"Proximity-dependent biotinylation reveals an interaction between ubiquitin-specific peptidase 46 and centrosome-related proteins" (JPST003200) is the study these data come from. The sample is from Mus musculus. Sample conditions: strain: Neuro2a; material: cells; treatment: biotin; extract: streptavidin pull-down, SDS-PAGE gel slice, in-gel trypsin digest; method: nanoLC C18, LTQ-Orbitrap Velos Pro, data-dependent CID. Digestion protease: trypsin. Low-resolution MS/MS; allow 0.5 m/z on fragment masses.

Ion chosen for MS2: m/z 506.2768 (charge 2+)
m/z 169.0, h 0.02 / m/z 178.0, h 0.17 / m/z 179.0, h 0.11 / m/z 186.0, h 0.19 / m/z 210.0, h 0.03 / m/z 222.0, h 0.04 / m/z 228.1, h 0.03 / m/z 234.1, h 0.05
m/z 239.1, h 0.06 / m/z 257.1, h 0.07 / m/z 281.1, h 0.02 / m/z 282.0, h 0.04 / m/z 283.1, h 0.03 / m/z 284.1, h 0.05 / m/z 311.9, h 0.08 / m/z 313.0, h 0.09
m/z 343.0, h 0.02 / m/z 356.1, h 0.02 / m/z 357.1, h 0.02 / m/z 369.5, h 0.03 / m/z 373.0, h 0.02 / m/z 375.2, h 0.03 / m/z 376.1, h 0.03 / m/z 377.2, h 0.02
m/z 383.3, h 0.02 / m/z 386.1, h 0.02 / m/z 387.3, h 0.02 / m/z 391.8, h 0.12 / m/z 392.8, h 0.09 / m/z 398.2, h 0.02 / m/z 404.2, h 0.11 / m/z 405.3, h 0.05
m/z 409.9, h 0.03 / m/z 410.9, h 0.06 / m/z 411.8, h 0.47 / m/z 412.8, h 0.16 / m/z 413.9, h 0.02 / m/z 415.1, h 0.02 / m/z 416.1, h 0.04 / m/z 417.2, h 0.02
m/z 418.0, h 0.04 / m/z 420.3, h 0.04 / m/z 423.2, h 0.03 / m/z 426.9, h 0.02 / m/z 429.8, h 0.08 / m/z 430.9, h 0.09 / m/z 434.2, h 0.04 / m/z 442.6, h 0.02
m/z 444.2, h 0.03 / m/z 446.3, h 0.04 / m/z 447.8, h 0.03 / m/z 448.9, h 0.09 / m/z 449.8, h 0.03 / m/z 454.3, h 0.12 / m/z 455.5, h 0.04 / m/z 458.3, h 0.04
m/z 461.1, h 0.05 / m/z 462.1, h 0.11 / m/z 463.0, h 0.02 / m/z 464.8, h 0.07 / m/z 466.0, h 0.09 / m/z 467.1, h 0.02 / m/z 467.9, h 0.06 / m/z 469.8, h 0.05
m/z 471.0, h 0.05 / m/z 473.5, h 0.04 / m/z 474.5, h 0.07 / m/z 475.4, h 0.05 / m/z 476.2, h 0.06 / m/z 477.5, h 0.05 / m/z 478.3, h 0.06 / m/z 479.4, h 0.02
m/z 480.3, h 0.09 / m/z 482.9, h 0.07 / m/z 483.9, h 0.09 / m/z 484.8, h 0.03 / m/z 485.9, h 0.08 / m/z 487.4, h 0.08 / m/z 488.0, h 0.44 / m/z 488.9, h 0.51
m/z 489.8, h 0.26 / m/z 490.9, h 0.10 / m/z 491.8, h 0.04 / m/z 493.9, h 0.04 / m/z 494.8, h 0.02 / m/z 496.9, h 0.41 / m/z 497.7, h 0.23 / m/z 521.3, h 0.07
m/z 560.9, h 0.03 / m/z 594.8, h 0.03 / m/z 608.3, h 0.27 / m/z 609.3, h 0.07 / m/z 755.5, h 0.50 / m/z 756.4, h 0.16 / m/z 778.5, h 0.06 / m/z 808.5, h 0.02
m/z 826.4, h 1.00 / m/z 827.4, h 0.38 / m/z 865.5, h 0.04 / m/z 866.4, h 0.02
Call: GKAFSTSVSK
Confidence: 0.99
Alternatives: n/a
Modified residues: none
Elemental formula: C44H74N12O15
Mass error: -0.6 ppm
Explained intensity: 38%
Bonds covered: 7 of 9
Order not fixed by the main ion series: G1-K2, S7-V8
Peak annotations: {"y2": 234.1, "y4": 420.3, "y5": 521.3, "y6": 608.3, "y7": 755.5, "y8": 826.4, "b2": 186.0, "b3": 257.1, "b4": 404.2, "b8": 778.5, "b9": 865.5, "b2-NH3": 169.0, "b3-H2O": 239.1, "precursor-H2O++": 496.9, "y6 isotope": 609.3, "y7 isotope": 756.4, "y8 isotope": 827.4, "b9 isotope": 866.4}